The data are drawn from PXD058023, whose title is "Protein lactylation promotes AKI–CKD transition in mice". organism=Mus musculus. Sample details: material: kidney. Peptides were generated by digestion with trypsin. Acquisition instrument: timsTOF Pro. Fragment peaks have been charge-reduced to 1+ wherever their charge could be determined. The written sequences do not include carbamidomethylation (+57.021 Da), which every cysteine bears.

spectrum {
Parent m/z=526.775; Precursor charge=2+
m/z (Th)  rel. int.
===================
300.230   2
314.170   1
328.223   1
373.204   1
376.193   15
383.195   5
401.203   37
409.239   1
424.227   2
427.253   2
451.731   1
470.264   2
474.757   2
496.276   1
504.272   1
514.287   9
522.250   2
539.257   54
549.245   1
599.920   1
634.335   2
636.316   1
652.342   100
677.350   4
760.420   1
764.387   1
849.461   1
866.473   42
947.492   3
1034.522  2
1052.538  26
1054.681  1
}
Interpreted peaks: y(5) (652.342), y(4) (539.257), y(6) (866.473), b(3) (401.203), precursor (1052.538), y(3) (376.193), b(4) (514.287), b(3)-H2O (383.195), b(5) (677.350), int(K(hib)L-CO) (300.230), y(5)-H2O (634.335), a(3) (373.204), b(4)-H2O (496.276), b(6) (764.387), int(K(hib)L) (328.223)
Peptide candidates: {"DAK(hib)LYSNR": 0.90}
Calculated mass: 1051.5298 Da; Backbone bonds with an ion: 5 of 7; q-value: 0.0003; Source protein: Stress-induced-phosphoprotein 1 (Stip1, Q60864); Protein's organism: Mus musculus